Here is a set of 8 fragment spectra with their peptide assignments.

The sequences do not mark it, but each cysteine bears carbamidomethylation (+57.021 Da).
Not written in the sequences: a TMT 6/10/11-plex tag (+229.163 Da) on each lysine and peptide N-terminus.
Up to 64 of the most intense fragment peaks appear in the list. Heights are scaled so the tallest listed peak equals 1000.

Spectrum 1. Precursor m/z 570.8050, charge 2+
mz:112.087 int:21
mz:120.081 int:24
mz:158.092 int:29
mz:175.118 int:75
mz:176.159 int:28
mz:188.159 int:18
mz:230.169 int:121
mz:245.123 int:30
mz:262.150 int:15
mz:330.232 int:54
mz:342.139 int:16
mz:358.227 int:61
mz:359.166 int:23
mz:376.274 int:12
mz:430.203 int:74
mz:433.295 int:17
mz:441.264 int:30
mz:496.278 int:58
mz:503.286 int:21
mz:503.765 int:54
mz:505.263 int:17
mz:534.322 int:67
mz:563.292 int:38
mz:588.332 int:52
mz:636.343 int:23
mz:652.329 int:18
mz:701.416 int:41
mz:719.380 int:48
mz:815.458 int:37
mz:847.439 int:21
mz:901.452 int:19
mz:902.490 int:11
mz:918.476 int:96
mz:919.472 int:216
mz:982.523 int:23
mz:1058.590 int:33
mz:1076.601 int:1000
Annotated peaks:
175.118  y1
262.150  y2
636.343  y5
358.227  b1
505.263  b2
652.329  b3
158.092  y1-17
245.123  y2-17
359.166  y3-17
719.380  y6-64
441.264  b2-64
588.332  b3-64
701.416  b4-64
815.458  b5-64
902.490  b6-64
330.232  a1
112.087  imm R-17
120.081  imm F
230.169  intact tag
Peptide candidates: {"QM[Oxidation]FLNSR": 0.90}
Intensity explained: 29%
Observed mass: 1139.595 Da

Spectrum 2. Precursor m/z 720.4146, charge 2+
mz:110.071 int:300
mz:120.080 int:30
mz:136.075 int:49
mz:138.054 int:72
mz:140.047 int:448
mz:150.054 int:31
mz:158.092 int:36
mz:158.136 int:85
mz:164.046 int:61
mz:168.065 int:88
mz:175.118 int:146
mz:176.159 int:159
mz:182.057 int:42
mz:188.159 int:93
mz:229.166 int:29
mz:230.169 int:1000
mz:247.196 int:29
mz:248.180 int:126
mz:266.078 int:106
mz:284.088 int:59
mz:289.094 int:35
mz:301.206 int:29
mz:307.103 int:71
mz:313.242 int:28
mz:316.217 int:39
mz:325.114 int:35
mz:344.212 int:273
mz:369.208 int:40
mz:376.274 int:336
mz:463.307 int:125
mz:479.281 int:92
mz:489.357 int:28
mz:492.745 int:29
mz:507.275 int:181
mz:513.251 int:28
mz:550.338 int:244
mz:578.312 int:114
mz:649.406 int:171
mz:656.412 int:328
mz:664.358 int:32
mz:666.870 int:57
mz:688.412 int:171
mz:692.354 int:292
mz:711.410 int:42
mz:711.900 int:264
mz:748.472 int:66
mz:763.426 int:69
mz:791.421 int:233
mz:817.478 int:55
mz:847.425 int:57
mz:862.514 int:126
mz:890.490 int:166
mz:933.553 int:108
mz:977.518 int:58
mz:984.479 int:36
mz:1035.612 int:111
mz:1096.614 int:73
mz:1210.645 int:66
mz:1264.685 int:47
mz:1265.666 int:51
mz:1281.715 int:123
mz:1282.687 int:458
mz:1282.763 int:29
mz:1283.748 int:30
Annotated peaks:
376.274  y1
463.307  y2
550.338  y3
649.406  y4
748.472  y5
862.514  y6
933.553  y7
1096.614  y8
344.212  b1
507.275  b2
578.312  b3
692.354  b4
791.421  b5
890.490  b6
977.518  b7
316.217  a1
479.281  a2
664.358  a4
763.426  a5
711.410  p-18^2
711.900  p-17^2
136.075  imm Y
230.169  intact tag
Peptide candidates: {"NYANVVSSK": 0.99}
Intensity explained: 52%
Observed mass: 1438.815 Da

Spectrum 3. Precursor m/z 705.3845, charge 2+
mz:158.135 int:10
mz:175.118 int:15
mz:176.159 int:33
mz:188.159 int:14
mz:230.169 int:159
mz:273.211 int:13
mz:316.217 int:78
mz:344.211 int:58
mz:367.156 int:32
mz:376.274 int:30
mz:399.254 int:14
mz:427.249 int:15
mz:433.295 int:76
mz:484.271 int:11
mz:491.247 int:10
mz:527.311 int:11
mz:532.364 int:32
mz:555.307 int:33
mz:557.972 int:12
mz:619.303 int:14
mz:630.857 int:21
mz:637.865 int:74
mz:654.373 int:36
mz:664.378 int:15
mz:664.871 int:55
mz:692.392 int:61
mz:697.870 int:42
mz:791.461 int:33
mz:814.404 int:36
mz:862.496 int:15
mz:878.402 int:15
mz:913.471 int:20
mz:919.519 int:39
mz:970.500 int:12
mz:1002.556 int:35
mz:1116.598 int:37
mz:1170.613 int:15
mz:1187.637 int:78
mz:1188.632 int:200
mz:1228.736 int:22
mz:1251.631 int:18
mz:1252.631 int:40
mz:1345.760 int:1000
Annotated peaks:
376.274  y1
433.295  y2
532.364  y3
692.392  y4
791.461  y5
862.496  y6
919.519  y7
344.211  b1
491.247  b2
619.303  b4
878.402  b6
1002.556  y8-64
427.249  b2-64
484.271  b3-64
555.307  b4-64
654.373  b5-64
814.404  b6-64
913.471  b7-64
970.500  b8-64
316.217  a1
230.169  intact tag
Peptide candidates: {"NM[Oxidation]GAVCVGK": 0.99}
Intensity explained: 32%
Observed mass: 1408.754 Da

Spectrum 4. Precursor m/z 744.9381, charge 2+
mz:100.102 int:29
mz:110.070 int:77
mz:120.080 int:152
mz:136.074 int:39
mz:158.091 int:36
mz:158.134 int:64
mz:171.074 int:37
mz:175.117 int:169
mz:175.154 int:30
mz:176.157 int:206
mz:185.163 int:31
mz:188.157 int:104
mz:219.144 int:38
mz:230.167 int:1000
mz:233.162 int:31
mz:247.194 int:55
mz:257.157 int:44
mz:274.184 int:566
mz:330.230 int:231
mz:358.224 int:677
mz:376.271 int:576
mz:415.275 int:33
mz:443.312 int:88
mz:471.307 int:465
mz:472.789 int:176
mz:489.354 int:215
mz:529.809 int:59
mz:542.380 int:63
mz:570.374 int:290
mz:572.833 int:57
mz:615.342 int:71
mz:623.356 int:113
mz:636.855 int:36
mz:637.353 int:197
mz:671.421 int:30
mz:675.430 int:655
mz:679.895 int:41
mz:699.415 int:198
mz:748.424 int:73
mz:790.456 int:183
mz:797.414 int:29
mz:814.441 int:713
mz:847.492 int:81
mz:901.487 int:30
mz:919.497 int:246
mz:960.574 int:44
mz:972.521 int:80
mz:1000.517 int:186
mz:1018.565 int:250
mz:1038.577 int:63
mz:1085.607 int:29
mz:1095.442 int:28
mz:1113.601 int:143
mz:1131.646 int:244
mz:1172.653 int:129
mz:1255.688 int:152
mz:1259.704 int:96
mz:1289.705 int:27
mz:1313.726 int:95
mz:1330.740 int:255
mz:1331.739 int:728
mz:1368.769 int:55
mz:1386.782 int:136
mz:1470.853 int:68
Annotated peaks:
376.271  y1
489.354  y2
675.430  y3
790.456  y4
919.497  y5
1018.565  y6
1131.646  y7
358.224  b1
471.307  b2
570.374  b3
699.415  b4
814.441  b5
1000.517  b6
1113.601  b7
901.487  y5-18
797.414  b5-17
330.230  a1
443.312  a2
542.380  a3
671.421  a4
972.521  a6
1085.607  a7
230.167  intact tag
Peptide candidates: {"QLVEDWLK": 0.99}
Intensity explained: 59%
Observed mass: 1487.862 Da

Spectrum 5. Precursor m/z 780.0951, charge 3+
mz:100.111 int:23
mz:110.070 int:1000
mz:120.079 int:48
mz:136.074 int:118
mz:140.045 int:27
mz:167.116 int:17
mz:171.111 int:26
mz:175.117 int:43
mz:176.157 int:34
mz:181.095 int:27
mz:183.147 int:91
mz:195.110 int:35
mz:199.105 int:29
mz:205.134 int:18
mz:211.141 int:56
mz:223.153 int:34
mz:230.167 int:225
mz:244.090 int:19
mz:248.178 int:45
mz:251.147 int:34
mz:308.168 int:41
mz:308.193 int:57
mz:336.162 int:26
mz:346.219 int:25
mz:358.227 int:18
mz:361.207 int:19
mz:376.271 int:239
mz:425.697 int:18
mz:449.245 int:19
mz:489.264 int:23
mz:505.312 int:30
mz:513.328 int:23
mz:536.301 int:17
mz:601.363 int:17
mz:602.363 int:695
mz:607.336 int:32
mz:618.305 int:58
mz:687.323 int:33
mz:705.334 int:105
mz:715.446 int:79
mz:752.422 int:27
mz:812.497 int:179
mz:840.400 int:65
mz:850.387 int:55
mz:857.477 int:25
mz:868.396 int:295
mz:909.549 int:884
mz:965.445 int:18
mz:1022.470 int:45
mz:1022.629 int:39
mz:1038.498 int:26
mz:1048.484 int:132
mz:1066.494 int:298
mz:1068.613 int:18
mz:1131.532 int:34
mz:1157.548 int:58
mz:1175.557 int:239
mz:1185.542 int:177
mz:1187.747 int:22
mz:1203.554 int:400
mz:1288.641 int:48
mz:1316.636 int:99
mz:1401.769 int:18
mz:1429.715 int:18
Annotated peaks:
376.271  y1
505.312  y2
602.363  y3
715.446  y4
358.227  y4^2
812.497  y5
909.549  y6
1022.629  y7
361.207  b1
489.264  b2
618.305  b3
705.334  b4
868.396  b5
965.445  b6
1066.494  b7
1203.554  b8
1316.636  b9
1429.715  b10
687.323  b4-18
850.387  b5-18
1048.484  b7-18
1185.542  b8-18
840.400  a5
1038.498  a7
1175.557  a8
1288.641  a9
167.116  int. PP-28
171.111  int. PT-28
181.095  int. PT-18
183.147  int. IP-28
195.110  int. PP
199.105  int. PT
211.141  int. IP
223.153  int. HI-28
251.147  int. HI
308.193  int. IPP
336.162  int. PTH
449.245  int. PTHI
110.070  imm H
136.074  imm Y
230.167  intact tag
Peptide candidates: {"MQESYPTHIIPPLPEK": 0.99}
Intensity explained: 90%
Observed mass: 2337.263 Da

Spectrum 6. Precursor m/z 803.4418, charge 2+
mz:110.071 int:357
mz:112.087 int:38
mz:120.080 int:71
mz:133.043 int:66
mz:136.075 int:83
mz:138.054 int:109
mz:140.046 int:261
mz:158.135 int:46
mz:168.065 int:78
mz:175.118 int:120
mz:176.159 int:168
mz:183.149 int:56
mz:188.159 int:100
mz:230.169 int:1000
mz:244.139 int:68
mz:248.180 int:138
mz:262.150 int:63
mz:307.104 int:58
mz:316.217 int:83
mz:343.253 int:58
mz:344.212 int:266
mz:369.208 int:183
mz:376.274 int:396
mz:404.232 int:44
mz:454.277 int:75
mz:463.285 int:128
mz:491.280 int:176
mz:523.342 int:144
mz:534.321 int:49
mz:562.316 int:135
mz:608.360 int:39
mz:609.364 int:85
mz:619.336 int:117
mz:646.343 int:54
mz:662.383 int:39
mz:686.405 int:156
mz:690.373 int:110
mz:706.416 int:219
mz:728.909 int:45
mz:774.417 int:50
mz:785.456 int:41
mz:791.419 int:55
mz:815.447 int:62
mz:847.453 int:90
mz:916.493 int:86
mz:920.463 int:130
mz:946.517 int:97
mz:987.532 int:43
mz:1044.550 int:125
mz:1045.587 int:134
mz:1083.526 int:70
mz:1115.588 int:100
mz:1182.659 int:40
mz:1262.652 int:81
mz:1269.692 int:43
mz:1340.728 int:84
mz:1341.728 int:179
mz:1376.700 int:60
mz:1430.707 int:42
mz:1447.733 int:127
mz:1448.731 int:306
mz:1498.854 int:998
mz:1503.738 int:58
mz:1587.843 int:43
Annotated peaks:
376.274  y1
523.342  y2
686.405  y3
815.447  y4
916.493  y5
987.532  y6
1044.550  y7
1115.588  y8
1262.652  y9
344.212  b1
491.280  b2
562.316  b3
619.336  b4
690.373  b5
791.419  b6
920.463  b7
1083.526  b8
316.217  a1
463.285  a2
534.321  a3
662.383  a5
120.080  imm F
136.075  imm Y
230.169  intact tag
Peptide candidates: {"NFAGATEYFK": 0.99}
Intensity explained: 43%
Observed mass: 1604.869 Da

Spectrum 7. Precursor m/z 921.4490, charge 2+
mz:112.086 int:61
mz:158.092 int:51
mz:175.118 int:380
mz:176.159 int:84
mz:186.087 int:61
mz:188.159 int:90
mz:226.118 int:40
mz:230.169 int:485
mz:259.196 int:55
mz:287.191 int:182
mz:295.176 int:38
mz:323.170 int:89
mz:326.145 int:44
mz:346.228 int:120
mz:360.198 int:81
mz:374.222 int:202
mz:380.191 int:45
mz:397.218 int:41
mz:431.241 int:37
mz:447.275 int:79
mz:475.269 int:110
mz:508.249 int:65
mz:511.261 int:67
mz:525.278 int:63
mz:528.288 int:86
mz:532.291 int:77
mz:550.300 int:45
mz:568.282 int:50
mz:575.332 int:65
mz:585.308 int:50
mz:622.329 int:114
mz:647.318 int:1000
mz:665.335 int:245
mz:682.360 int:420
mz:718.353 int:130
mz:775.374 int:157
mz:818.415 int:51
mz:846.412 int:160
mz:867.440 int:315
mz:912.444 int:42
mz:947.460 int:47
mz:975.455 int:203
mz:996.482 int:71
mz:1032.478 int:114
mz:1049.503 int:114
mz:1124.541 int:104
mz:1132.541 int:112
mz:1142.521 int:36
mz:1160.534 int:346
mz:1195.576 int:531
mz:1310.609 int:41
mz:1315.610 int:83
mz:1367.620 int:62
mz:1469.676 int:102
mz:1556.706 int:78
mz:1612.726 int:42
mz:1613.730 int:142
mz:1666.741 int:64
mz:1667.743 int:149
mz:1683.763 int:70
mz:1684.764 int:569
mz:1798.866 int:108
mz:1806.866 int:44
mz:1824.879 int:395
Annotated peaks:
175.118  y1
360.198  y3
528.288  y5
585.308  y6
682.360  y7
867.440  y9
996.482  y10
1124.541  y12
1195.576  y13
1310.609  y14
1367.620  y15
287.191  b1
374.222  b2
475.269  b3
532.291  b4
647.318  b5
718.353  b6
775.374  b7
846.412  b8
975.455  b9
1032.478  b10
1160.534  b11
158.092  y1-17
511.261  y5-17
568.282  y6-17
665.335  y7-17
1049.503  y11-18
1142.521  b11-18
259.196  a1
346.228  a2
447.275  a3
818.415  a8
947.460  a9
1132.541  a11
912.444  p-18^2
186.087  int. GQ
226.118  int. QP
323.170  int. PGPA
380.191  int. QPGP
508.249  int. PGPAGQ
112.086  imm R-17
230.169  intact tag
Peptide candidates: {"GSTGDAGAEGQPGPAGQR": 0.99}
Intensity explained: 73%
Observed mass: 1840.883 Da

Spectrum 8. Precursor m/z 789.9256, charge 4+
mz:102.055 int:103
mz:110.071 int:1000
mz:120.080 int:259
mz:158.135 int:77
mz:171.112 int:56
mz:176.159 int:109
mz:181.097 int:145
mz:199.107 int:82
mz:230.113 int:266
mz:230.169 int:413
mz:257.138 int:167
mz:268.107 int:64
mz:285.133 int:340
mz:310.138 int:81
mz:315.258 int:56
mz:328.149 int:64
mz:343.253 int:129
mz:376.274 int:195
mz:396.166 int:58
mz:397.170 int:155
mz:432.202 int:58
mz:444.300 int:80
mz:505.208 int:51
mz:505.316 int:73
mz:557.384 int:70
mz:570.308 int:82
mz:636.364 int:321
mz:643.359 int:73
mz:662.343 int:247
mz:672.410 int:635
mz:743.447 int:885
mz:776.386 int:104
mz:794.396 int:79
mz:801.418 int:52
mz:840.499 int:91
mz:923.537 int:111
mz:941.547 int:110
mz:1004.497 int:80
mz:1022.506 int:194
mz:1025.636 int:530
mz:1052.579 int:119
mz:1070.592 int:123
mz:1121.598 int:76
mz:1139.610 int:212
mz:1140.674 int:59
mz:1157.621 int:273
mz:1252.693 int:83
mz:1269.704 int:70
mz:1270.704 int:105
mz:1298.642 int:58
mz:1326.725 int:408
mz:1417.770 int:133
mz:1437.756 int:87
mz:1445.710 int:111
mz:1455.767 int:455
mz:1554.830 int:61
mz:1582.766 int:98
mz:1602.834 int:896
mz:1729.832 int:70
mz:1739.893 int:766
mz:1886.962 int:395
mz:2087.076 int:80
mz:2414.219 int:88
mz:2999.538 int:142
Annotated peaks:
376.274  y1
505.316  y2
1025.636  y4
1269.704  y6
1326.725  y7
1455.767  y8
1602.834  y9
1739.893  y10
1886.962  y11
2087.076  y13
2414.219  y16
343.253  b1
444.300  b2
557.384  b3
672.410  b4
743.447  b5
840.499  b6
941.547  b7
1070.592  b8
1157.621  b9
1270.704  b10
1417.770  b11
1554.830  b12
1437.756  y8-18
923.537  b7-18
1052.579  b8-18
1139.610  b9-18
1252.693  b10-18
315.258  a1
171.112  int. PT-28
181.097  int. PT-18
199.107  int. PT
257.138  int. FH-28
285.133  int. FH
310.138  int. PTE-18
328.149  int. PTE
432.202  int. FHF
102.055  imm E
110.071  imm H
120.080  imm F
230.169  intact tag
Peptide candidates: {"LTLDAPTESIFHFEGEDYKEK": 0.99}
Intensity explained: 79%
Observed mass: 3155.673 Da

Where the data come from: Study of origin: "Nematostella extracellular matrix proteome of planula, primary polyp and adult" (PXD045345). The sample is from Nematostella vectensis. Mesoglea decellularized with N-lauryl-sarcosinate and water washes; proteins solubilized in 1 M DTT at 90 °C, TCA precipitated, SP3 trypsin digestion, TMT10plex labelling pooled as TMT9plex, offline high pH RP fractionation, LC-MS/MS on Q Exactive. Proteins were proteolysed with trypsin. The peptides were measured on Q Exactive.